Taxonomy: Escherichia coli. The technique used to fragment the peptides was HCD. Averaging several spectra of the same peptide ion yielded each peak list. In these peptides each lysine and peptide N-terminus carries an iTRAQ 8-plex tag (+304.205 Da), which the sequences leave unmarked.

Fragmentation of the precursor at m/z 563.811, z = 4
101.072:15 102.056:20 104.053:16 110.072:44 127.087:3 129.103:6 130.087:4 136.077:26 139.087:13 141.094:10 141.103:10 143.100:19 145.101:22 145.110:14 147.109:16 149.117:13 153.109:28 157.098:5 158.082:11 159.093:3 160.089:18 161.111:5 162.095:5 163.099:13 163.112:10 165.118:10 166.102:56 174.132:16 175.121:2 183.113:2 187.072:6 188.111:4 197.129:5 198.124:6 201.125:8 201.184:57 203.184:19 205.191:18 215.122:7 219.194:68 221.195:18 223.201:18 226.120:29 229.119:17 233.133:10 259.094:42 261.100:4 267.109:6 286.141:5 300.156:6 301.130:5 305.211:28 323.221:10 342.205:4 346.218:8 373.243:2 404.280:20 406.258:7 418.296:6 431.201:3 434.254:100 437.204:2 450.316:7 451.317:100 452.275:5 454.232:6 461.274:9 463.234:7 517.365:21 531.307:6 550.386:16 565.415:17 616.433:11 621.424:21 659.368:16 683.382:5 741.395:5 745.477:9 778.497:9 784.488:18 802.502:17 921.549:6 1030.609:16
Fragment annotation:
451.317: y1 +K
621.424: y3 +GI
784.488: y4 +Y
921.549: y5 +H
461.274: y5++
683.382: y9++
434.254: b1 +E
531.307: b2 +P
659.368: b3 +Q
406.258: a1
300.156: int. LDA
431.201: int. LDAM
454.232: int. PQLD
101.072: imm(Q)
102.056: imm(E)
104.053: imm(M)
110.072: imm(H)
136.077: imm(Y)
305.211: intact tag
Possible sequences:
1. EPQLDAMLEHYGIK: 0.99
Mods: only the fixed ones
Theoretical neutral mass: 2251.2132 Da
Cleavages seen: 8 of 13
Source protein: Oligopeptidase A (prlC, P27298)
Organism: Escherichia coli